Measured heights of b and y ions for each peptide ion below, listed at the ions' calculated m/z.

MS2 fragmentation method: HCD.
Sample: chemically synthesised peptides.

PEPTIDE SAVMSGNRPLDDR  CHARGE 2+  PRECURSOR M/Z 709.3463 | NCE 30
159.076	5	b2
175.119	36	y1
258.145	10	b3
290.146	100	y2
405.173	1	y3
580.777	2	y10^2+
615.310	12	y5
630.312	2	y11^2+
803.383	9	b8
1013.520	5	b10
1128.547	85	b11
1243.574	20	b12

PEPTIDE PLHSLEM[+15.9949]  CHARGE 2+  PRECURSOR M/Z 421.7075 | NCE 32
166.053	100	y1
211.144	8	b2
295.096	5	y2
339.184	7	b6^2+
348.203	22	b3
435.235	25	b4
548.319	11	b5
677.362	18	b6
745.355	4	y6

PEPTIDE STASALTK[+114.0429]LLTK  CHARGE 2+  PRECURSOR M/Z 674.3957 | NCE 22
147.113	24	y1
189.087	18	b2
248.160	74	y2
260.124	8	b3
347.156	22	b4
361.245	33	y3
418.193	29	b5
465.803	2	y7^2+
474.329	31	y4
501.321	2	y8^2+
531.277	28	b6
544.837	30	y9^2+
580.356	95	y10^2+
601.343	2	b11^2+
630.880	12	y11^2+
632.325	15	b7
716.466	44	y5
817.514	100	y6
874.463	15	b8
930.598	73	y7
987.547	21	b9
1001.635	39	y8
1088.667	37	y9
1100.631	43	b10
1159.704	21	y10
1201.679	21	b11

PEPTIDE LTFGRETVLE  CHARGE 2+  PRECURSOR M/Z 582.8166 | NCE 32
148.060	40	y1
215.139	16	b2
261.145	42	y2
403.214	3	b7^2+
452.748	3	b8^2+
704.373	4	b6
746.404	2	y6
803.426	25	y7
805.420	29	b7
904.489	100	b8
950.494	70	y8
1017.573	28	b9
1051.542	20	y9

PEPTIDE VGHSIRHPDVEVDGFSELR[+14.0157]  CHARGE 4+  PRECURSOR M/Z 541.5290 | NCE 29
189.135	9	y1
259.650	13	y4^2+
294.156	6	b3
302.219	30	y2
333.184	5	y5^2+
394.220	1	b7^2+
409.879	6	b11^3+
431.261	29	y3
442.902	1	b12^3+
481.244	4	b13^3+
500.260	26	b9^2+
518.293	100	y4
533.264	2	y9^2+
549.794	17	b10^2+
614.315	91	b11^2+
663.849	28	b12^2+
665.362	7	y5
721.363	23	b13^2+
722.383	14	y6
749.873	87	b14^2+
757.368	6	y13^2+
787.432	11	b7
823.408	6	b15^2+
837.410	5	y7
999.512	1	b9

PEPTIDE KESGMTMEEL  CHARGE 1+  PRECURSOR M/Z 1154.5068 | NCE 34
132.102	12	y1
258.145	45	b2
261.145	8	y2
345.177	21	b3
390.187	8	y3
402.198	19	b4
521.228	8	y4
533.239	83	b5
622.275	5	y5
634.286	81	b6
753.316	5	y6
765.327	100	b7
894.370	89	b8
1023.412	65	b9

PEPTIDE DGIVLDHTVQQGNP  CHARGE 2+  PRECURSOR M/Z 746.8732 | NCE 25
116.071	100	y1
173.056	2	b2
230.114	22	y2
286.140	62	b3
287.135	18	y3
385.208	29	b4
415.194	14	y4
475.751	3	b9^2+
498.292	8	b5
539.780	19	b10^2+
543.252	9	y5
603.809	33	b11^2+
604.307	18	y11^2+
613.319	1	b6
632.320	45	b12^2+
689.341	28	b13^2+
750.378	5	b7
851.426	14	b8
950.494	49	b9
995.454	5	y9
1078.553	80	b10
1108.538	6	y10
1206.611	28	b11
1207.607	16	y11
1263.633	27	b12
1377.676	48	b13